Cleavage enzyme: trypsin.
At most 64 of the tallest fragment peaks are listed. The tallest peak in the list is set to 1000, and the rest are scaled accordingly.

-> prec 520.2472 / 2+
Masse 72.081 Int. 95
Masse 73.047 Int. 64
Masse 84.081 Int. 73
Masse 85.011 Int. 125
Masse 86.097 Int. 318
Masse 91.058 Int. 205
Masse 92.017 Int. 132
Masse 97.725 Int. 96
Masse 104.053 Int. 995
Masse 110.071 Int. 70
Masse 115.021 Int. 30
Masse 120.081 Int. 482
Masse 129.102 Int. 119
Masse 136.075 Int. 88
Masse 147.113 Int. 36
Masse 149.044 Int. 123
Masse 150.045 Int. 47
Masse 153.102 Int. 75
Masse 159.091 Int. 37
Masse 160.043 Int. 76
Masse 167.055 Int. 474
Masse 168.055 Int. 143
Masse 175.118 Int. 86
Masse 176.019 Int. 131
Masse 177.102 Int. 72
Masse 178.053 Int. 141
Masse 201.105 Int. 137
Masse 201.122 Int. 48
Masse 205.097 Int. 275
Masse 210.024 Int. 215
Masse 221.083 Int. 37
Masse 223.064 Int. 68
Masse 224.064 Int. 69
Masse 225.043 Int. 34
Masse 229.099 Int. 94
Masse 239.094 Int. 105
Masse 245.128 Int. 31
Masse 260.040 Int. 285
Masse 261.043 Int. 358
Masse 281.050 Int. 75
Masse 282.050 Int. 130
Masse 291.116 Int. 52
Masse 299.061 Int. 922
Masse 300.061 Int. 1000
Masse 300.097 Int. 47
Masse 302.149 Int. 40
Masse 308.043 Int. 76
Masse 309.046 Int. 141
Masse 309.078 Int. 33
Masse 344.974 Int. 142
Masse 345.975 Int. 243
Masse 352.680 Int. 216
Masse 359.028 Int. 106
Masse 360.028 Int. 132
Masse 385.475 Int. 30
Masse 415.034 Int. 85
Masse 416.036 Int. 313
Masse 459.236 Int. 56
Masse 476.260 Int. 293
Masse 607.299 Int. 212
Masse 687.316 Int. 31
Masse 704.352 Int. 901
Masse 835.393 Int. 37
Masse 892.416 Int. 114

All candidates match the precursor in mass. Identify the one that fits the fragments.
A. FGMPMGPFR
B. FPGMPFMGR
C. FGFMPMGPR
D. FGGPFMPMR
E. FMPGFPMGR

The peptide is FGMPMGPFR (A). The b and y ion matches total 8 for A, 5 for B, 4 for C, 4 for D and 3 for E.

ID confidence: near certain, 99%
Assignments: 104.053: imm. M; 704.352: y6; 120.081: imm. F; 476.260: y4; 205.097: b2; 352.680: y6++; 607.299: y5; 892.416: y8; 175.118: y1; 177.102: a2; 459.236: y4-NH3; 302.149: int. GPF; 835.393: y7